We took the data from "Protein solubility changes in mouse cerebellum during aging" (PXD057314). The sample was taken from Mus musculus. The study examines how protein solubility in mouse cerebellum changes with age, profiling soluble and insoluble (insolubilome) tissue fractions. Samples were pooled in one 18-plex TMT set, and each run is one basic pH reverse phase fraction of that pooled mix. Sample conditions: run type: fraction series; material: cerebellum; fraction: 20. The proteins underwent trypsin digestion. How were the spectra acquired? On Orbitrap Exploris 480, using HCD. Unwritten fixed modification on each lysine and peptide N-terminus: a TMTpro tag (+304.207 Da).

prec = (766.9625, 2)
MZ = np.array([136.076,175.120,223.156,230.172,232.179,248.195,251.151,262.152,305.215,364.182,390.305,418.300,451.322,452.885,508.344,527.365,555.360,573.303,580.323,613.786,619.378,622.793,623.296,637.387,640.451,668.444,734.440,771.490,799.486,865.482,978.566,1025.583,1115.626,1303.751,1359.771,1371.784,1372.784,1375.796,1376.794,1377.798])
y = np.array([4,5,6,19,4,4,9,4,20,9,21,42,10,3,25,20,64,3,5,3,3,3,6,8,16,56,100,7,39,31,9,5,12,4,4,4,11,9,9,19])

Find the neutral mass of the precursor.
1531.910 Da = 2 × (m/z − 1.00728).

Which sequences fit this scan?
1) LHLMPEGK - 99%

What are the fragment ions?
223.16 is int. HL-CO | 251.15 is int. HL | 305.22 is tag ion | 390.31 is a1 | 418.30 is b1 | 451.32 is y1 | 508.34 is y2 | 527.37 is a2 | 555.36 is b2 | 619.38 is y3-H2O | 637.39 is y3 | 640.45 is a3 | 668.44 is b3 | 734.44 is y4 | 771.49 is a4 | 799.49 is b4 | 865.48 is y5 | 978.57 is y6 | 1025.58 is b6 | 1115.63 is y7

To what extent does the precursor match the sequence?
The error is +4.1 ppm relative to the theoretical m/z of 766.9594.